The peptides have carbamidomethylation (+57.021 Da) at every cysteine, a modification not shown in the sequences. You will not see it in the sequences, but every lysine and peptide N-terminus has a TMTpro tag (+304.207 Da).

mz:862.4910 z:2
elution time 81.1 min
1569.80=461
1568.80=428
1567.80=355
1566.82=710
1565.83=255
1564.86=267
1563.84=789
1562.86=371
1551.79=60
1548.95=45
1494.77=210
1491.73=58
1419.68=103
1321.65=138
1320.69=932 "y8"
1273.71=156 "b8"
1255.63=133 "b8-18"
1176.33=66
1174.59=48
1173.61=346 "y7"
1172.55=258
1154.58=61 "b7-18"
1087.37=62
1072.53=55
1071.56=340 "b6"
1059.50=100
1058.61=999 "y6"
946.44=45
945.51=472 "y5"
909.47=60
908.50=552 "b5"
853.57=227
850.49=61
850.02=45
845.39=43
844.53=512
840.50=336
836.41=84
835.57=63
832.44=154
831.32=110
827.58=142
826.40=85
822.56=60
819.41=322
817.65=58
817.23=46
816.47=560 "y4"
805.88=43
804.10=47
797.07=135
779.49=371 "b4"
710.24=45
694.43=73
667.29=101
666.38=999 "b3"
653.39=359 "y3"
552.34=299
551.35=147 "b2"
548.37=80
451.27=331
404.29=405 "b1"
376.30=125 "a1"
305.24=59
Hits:
1. VFDIEYTTK (confidence 99%)
Calculated monoisotopic mass: 1722.9689 Da | Cleavages seen: 7 of 8 | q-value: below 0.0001 | Protein: SgaA (KY5_0274, A0A291Q127) | Location: 247-255 | Neutral mass: 1722.967 Da

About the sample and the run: The sample comes from Streptomyces formicae. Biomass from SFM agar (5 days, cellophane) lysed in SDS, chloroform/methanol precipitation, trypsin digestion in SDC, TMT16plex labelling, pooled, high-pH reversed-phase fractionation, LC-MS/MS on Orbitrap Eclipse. Sample conditions: material: whole-cell biomass; medium: SFM agar; time: 5 days growth. Digested with trypsin. Acquired on Orbitrap Eclipse with CID.